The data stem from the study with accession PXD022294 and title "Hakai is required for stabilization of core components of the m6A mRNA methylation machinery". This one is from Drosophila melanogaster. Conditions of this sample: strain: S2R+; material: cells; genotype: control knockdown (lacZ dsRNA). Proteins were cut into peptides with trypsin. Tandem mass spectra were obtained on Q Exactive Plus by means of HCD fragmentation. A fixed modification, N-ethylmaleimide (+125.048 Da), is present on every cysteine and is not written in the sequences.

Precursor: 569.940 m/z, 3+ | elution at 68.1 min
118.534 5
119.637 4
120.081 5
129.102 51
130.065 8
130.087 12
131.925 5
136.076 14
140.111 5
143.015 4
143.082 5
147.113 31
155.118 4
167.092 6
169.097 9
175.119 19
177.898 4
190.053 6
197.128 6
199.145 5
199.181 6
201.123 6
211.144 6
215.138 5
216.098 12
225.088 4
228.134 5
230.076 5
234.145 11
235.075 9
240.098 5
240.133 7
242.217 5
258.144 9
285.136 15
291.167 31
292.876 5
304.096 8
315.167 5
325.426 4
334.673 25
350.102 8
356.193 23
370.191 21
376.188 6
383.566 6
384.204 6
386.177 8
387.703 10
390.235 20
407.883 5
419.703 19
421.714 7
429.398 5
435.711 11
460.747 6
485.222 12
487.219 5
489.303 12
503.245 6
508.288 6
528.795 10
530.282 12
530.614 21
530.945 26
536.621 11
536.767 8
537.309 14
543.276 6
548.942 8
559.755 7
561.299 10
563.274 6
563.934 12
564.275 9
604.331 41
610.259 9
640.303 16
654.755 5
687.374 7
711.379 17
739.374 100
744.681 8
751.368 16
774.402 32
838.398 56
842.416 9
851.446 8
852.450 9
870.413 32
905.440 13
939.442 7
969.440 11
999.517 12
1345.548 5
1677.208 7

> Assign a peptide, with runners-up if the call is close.
VGREEPAMSM[+15.9949]DVVGSK, 0.99

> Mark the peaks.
{"a2": 129.102, "y1-NH3": 130.087, "y1": 147.113, "int(PA)": 169.097, "int(VV)": 199.145, "y2": 234.145, "int(SM[+15.9949])": 235.075, "y3": 291.167, "b6(2+)": 334.673, "int(SM[+15.9949]D)": 350.102, "b7(2+)": 370.191, "y7(2+)": 376.188, "y8-CH4SO(2+)": 387.703, "y4": 390.235, "y8(2+)": 419.703, "b8(2+)": 435.711, "y9(2+)": 485.222, "y5": 489.303, "precursor-H2O(3+)": 563.934, "y6": 604.331, "b11(2+)": 610.259, "a7": 711.379, "b7": 739.374, "y7": 751.368, "y8-CH4SO": 774.402, "y8": 838.398, "a8": 842.416, "b8": 870.413, "y9-CH4SO": 905.440, "b9-H2O": 939.442, "y9": 969.440}

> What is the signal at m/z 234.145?
The ion at m/z 234.145 is y2, corresponding to the last 2 residues (SK), charge 1+.